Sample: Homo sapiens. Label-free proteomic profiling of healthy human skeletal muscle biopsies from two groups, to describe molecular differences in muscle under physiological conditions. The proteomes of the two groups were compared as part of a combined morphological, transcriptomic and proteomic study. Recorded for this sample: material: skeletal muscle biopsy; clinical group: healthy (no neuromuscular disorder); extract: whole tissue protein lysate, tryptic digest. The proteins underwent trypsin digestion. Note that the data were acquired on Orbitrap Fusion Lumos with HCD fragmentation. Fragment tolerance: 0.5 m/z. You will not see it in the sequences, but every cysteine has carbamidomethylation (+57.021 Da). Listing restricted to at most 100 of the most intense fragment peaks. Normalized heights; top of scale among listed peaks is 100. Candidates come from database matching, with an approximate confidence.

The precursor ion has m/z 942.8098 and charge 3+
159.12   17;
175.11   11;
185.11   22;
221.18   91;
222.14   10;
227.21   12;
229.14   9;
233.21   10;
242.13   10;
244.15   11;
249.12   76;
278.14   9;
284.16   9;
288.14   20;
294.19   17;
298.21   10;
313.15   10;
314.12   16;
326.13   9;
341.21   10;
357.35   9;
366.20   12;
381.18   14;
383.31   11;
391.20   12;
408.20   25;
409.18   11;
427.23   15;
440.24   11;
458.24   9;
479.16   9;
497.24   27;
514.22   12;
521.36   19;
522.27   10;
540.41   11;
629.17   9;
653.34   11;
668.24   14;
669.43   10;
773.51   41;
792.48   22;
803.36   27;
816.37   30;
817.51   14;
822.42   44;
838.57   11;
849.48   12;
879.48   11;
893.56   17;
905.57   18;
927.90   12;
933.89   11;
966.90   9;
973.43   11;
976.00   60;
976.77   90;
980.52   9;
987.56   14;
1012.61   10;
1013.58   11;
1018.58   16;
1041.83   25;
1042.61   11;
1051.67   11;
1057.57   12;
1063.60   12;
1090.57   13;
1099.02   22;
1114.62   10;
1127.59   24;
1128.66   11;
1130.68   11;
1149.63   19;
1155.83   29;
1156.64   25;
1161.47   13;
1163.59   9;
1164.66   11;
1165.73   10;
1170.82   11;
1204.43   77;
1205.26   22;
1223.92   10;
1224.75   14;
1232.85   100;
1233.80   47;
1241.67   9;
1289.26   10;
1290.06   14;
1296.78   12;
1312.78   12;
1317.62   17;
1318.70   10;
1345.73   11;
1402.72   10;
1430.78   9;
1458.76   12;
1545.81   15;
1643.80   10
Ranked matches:
- TFIGPGGN(deam)MPGYLRPETAQGIFLNFK	likely
- TFIGPGGNMPGYLRPETAQ(deam)GIFLNFK	unlikely
Species: Homo sapiens
Assignments (top candidate): 1232.85 (y23++); 221.18 (a2); 1204.43 (y22++); 249.12 (b2); 976.00 (y17++); 822.42 (y23+++); 1041.83 (y18++); 408.20 (y3); 1127.59 (y20++); 1099.02 (y19++); 521.36 (y4); 294.19 (y2); 668.24 (y5); 838.57 (y7); 973.43 (b10)